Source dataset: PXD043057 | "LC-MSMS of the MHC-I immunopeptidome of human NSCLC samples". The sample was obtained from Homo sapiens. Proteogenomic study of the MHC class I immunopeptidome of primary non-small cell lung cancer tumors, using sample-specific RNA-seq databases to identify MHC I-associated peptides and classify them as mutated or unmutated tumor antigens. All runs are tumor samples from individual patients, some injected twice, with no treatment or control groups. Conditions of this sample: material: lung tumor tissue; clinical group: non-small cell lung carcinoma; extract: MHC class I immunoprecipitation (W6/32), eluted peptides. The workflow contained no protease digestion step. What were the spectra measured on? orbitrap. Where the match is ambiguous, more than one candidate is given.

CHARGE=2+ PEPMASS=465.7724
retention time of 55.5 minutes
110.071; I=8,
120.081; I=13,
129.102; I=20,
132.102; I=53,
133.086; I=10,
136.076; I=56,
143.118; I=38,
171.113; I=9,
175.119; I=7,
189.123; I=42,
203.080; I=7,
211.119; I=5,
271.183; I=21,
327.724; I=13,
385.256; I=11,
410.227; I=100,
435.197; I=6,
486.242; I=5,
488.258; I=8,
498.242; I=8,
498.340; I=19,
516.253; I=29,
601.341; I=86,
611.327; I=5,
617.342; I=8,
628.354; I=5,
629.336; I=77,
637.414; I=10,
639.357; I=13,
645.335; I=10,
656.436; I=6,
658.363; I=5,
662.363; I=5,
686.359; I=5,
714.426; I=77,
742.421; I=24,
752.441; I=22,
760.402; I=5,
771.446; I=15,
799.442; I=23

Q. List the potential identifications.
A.
1) ARNSSLLGL: 99%

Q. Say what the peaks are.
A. a6 601.34, b6 629.34, a7 714.43, y1 132.10, y2 189.12, b5 516.25, b7 742.42, b8 799.44, a8 771.45, y2-H2O 171.11, a5 488.26, b5-H2O 498.24, b2-NH3 211.12, b6-H2O 611.33

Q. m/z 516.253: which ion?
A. m/z 516.253 is b5: the first 5 residues (ARNSS), charge 1+.

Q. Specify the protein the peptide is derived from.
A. Prostacyclin receptor (PTGIR, P43119), residues 76 to 84.

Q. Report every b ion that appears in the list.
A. b5, b6, b7 and b8.

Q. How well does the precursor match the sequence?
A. Against the calculated m/z of 465.7720, the error is +0.9 ppm.